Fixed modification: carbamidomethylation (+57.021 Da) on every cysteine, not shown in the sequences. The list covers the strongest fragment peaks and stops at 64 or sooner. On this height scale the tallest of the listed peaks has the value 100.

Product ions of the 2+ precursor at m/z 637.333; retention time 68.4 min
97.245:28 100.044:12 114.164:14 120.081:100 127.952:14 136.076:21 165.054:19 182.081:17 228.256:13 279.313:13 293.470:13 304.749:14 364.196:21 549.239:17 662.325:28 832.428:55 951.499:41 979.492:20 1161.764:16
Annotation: 182.08 = y(1) +Y, 549.24 = b(4), 662.33 = b(5) +L, 832.43 = b(7) +LG, 979.49 = b(8) +F, 951.50 = a(8), 120.08 = imm(F), 136.08 = imm(Y)
First choice: RNDYLLGFLY (confidence 0.99)
Modifications: none
Matched intensity: 63%
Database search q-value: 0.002
Source protein: Secreted phosphoprotein 24 (Spp2, Q62740)
Observed mass: 1272.651 Da
Residues the ladder does not order: R1-Y4, L6-G7

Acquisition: This one is from Rattus rattus. Bone decalcified in 10% formic acid; the insoluble pellet was extracted with guanidine hydrochloride, buffer-exchanged, reduced, alkylated, trypsin-digested and C18-desalted; nanoLC-MS/MS on a Q Exactive Plus with a top-10 DDA method. The sample: material: limb bone; extract: acid-insoluble guanidine hydrochloride extract. Proteins were proteolysed with trypsin.